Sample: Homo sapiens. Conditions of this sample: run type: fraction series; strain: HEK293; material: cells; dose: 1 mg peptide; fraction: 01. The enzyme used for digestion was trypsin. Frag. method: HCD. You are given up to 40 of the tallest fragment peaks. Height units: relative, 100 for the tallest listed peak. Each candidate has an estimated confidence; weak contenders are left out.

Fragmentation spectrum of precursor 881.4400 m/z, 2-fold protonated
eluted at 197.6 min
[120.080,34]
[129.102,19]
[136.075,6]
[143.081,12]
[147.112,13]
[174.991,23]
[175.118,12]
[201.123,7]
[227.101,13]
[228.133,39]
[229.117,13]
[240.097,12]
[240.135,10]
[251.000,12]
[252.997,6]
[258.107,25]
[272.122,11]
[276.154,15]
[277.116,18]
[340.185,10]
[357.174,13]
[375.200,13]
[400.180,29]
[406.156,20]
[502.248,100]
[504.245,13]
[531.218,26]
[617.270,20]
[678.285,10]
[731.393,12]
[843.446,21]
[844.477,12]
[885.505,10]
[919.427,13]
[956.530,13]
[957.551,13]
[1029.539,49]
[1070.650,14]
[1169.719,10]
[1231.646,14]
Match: (carb)-VEQMFQILLDPEEK (prob. 0.99)
Modifications: carbamylation on the N-terminus
Theoretical neutral mass: 1760.8655 Da
Mass error: -0.0 ppm
Share of listed intensity explained: 57%
Protein match: Protein unc-45 homolog A (UNC45A, Q9H3U1)
Protein positions: 153-166
Organism: Homo sapiens
Precursor neutral mass: 1760.865 Da
Stretches of unproven order: P11-E12
Fragment assignments: y4 (502.248), imm(F) (120.080), b3 (400.180), b4 (531.218), int EQ (258.107), y7 (843.446), y5 (617.270), y1-18 (129.102), y2 (276.154), y10 (1231.646), b7 (919.427), int LD (229.117), y1 (147.112), int PE (227.101), y8 (956.530), int EQ-18 (240.097), b1 (143.081), b2 (272.122), b5 (678.285), int LD-28 (201.123)